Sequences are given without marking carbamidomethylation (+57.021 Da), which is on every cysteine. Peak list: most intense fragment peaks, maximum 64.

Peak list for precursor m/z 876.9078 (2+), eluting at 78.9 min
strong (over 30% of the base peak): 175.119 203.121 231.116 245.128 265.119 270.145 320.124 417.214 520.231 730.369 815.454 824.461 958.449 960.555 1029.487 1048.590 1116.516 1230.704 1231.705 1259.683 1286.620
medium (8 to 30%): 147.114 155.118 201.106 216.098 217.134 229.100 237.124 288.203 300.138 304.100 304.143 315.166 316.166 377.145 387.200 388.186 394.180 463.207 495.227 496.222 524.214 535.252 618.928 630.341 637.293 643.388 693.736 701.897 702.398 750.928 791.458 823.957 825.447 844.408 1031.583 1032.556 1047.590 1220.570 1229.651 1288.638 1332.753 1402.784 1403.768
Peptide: DGFFGLSANNPLGCQR (0.99)
PTMs: only the fixed ones
Formula: C75H113N23O24S
Theoretical neutral mass: 1751.8050 Da
Mass error: -2.2 ppm
Explained intensity: 29%
Bond coverage: 11 of 15
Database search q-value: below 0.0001
From protein: Laminin subunit beta-2 (LAMB2, E1BDK6)
Stretches of unproven order: D1-F3, P11-L12, C14-Q15
Identified fragments: 175.119 is y1, 320.124 is b3, 463.207 is y3, 496.222 is a5, 520.231 is y4, 524.214 is b5, 637.293 is b6, 730.369 is y6, 844.408 is y7, 958.449 is y8, 1029.487 is y9, 1116.516 is y10, 1286.620 is y12

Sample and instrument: The biological material was derived from Bos taurus. Recorded for this sample: material: anterior pituitary; time: 21 weeks of age. Digest: trypsin. The instrument in this experiment was Q Exactive HF; ions were fragmented by HCD.